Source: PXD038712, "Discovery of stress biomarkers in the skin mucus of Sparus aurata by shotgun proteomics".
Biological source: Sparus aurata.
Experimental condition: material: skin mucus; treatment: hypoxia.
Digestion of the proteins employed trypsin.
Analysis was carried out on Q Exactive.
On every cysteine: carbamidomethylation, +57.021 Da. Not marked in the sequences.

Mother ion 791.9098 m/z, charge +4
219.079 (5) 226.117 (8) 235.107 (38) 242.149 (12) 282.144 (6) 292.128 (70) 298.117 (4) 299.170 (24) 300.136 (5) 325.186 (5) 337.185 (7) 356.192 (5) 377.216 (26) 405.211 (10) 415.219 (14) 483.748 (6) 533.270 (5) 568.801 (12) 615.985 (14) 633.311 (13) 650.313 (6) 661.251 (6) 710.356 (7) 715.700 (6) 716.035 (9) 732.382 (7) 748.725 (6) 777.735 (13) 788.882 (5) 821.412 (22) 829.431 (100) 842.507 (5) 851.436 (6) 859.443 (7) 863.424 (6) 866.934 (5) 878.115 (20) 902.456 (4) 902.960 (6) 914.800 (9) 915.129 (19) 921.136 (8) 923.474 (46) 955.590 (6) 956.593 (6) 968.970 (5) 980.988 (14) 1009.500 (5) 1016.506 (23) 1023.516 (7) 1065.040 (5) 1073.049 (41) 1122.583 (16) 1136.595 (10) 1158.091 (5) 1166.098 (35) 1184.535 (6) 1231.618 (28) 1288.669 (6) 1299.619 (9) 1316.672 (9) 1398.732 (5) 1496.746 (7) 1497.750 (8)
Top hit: YAGLQGLMSVLADIRPNNDLGHPVCANLR (99%)
Molecular formula: C136H222N42O41S2
Backbone bonds with an ion: 19 of 28
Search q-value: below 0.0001
Protein match: Glycogen debranching enzyme (AGL, A0A671UFB2)
Location: 943-971
Precursor neutral mass: 3163.610 Da
Order not shown by the fragments: Y1-A2, G6-L7, P16-D19, C25-R29
Identified fragments:
- 219.079: internal MS
- 235.107: b2
- 242.149: internal LQ
- 292.128: b3
- 299.170: internal GLQ
- 356.192: internal GLQG
- 377.216: a4
- 405.211: b4
- 415.219: y7 2+
- 483.748: y8 2+
- 533.270: b5
- 568.801: y10 2+
- 615.985: y16 3+
- 633.311: y5
- 715.700: y19 3+
- 716.035: y19 3+ iso1
- 732.382: y6
- 748.725: y20 3+
- 777.735: y21 3+
- 788.882: y14 2+
- 821.412: y22 3+
- 829.431: y7
- 866.934: y15 2+
- 878.115: y24 3+
- 923.474: y16 2+
- 980.988: y17 2+
- 1016.506: y18 2+
- 1023.516: y9
- 1073.049: y19 2+
- 1122.583: y20 2+
- 1136.595: y10
- 1166.098: y21 2+
- 1231.618: y22 2+
- 1316.672: y24 2+